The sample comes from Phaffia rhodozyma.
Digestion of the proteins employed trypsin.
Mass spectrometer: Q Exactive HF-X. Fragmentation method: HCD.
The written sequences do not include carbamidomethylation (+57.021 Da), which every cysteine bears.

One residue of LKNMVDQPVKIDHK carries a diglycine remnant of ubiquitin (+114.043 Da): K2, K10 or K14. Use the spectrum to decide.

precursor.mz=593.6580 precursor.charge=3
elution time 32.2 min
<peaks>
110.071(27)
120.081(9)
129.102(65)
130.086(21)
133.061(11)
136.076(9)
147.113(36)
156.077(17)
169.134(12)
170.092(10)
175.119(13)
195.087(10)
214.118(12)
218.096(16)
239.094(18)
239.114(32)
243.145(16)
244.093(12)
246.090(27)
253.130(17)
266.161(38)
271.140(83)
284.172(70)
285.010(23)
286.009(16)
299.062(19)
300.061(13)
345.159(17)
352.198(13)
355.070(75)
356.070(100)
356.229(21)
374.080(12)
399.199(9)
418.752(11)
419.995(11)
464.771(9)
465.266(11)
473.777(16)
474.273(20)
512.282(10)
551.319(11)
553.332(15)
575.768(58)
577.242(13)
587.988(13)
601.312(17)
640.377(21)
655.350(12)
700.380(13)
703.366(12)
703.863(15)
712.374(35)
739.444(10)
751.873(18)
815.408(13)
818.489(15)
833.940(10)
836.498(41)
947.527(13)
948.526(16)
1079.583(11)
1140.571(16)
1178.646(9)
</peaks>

The site is K2: LK(gg)NMVDQPVKIDHK. The fragment evidence, b4 at 601.312, y5 at 640.377 and y7 at 836.498, agrees with K2 but not with K10. The ion evidence from y1 at 147.113, y2 at 284.172 and y7 at 836.498 matches a modified K2 and not a modification on K14.

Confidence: 99%
Annotated peaks: [(284.172, "y2"), (129.102, "y1-H2O"), (836.498, "y7"), (266.161, "y2-H2O"), (147.113, "y1"), (712.374, "y12^2"), (110.071, "H immonium"), (640.377, "y5"), (130.086, "y1-NH3"), (356.229, "b2"), (474.273, "y8-NH3^2"), (601.312, "b4"), (345.159, "internal-NMV"), (473.777, "y8-H2O^2"), (703.863, "y12-NH3^2"), (553.332, "internal-PVKID"), (818.489, "y7-H2O"), (700.380, "b5"), (815.408, "b6"), (947.527, "y8-NH3"), (655.350, "y11^2"), (703.366, "y12-H2O^2"), (418.752, "y7^2"), (1079.583, "y9"), (739.444, "y6"), (512.282, "y4"), (1178.646, "y10"), (399.199, "y3")]